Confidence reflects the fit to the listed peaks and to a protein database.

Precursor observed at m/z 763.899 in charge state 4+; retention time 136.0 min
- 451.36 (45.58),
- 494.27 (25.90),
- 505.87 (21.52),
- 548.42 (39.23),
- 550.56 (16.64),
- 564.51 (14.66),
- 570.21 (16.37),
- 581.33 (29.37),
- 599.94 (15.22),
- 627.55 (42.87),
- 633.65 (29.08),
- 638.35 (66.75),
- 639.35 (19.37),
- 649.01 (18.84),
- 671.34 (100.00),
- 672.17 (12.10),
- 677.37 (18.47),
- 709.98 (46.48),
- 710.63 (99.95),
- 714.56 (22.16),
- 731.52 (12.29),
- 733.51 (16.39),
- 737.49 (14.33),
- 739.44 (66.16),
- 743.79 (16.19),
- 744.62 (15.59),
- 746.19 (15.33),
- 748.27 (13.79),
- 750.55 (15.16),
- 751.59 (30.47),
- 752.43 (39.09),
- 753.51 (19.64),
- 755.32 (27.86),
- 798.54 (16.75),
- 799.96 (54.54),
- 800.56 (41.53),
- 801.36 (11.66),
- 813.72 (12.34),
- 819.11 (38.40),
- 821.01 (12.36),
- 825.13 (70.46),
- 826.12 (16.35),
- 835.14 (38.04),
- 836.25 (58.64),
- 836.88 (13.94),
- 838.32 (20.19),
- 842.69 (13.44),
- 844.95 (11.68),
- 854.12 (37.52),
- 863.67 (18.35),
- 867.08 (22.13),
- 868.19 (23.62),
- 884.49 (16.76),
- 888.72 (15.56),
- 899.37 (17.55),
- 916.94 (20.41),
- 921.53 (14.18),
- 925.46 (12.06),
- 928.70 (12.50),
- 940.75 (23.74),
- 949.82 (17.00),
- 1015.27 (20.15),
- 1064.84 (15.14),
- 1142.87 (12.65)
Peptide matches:
1) [+304.2071]-GSEK[+304.2071]PLEQTFATMVSSLGSGMMR, probability 99%
Modified residues: a TMTpro tag on the N-terminus and a TMTpro tag on K4; Share of listed intensity explained: 23%; Cleavages seen: 13 of 22; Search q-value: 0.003; Measured neutral mass: 3051.567 Da
Fragment matches:
- 494.27: y4
- 581.33: y5
- 638.35: y6
- 751.59: y7
- 838.32: y8
- 925.46: y9
- 916.94: y17++
- 505.87: b4++
- 739.44: b8++
- 863.67: b10++
- 899.37: b11++
- 949.82: b12++
- 1015.27: b13++
- 1064.84: b14++
- 639.35: y6 isotope

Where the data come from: Sample organism: Homo sapiens. Sample details: strain: HEK293T; material: cultured cells; extract: AHA-labelled newly synthesized proteins, streptavidin enrichment. Peptides were generated by digestion with trypsin. The measurements used Orbitrap Fusion Lumos as the mass spectrometer and CID for fragmentation. Fragments were measured at unit resolution, so match them within 0.5 m/z.